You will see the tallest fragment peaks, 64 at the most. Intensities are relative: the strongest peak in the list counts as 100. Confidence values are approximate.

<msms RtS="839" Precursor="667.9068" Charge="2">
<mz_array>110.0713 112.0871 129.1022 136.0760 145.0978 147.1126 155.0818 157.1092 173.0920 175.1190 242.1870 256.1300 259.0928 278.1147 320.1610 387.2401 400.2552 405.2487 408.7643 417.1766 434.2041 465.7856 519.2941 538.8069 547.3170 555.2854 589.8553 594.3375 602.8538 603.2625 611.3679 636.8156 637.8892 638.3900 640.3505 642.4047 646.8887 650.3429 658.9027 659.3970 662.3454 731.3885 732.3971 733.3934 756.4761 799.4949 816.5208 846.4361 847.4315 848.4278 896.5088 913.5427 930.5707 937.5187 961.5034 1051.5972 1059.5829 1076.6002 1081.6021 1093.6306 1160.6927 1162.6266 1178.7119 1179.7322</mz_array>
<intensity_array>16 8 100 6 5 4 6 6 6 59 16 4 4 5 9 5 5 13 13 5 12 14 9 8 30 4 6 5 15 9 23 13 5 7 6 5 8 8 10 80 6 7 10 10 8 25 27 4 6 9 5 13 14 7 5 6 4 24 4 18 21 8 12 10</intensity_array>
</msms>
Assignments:
175.1190 y1+
816.5208 y6+
408.7643 y6++
930.5707 y7+
465.7856 y7++
1093.6306 y8+
547.3170 y8++
611.3679 y9++
242.1870 b2+
405.2487 b3+
519.2941 b4+
1160.6927 b9+
157.1092 y1-H2O+
799.4949 y6-NH3+
400.2552 y6-NH3++
913.5427 y7-NH3+
1076.6002 y8-NH3+
538.8069 y8-NH3++
602.8538 y9-NH3++
387.2401 b3-H2O+
658.9027 prec-H2O++
659.3970 prec-NH3++
278.1147 int(YN)
642.4047 int(PFLKR)
112.0871 R-NH3 immonium
136.0760 Y immonium
Proposed peptide: IKYNPFLKRR
How sure: 99%
Formula: C63H103N19O13
Calculated mass: 1333.7983 Da
Intensity explained: 56%
Source protein: Large ribosomal subunit protein bL33 (rpmG, B2ULP6)
Protein positions: 41-50
Observed mass: 1333.799 Da
Order taken from the database: P5-R9

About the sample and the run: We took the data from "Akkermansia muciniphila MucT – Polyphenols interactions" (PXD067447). Sample from Akkermansia muciniphila ATCC BAA-835. Sample conditions: strain: MucT (ATCC BAA-835); material: cells; medium: basal medium; treatment: vehicle control; time: 21 h. The protease here was trypsin. Recorded with HCD fragmentation (instrument: Orbitrap Exploris 480).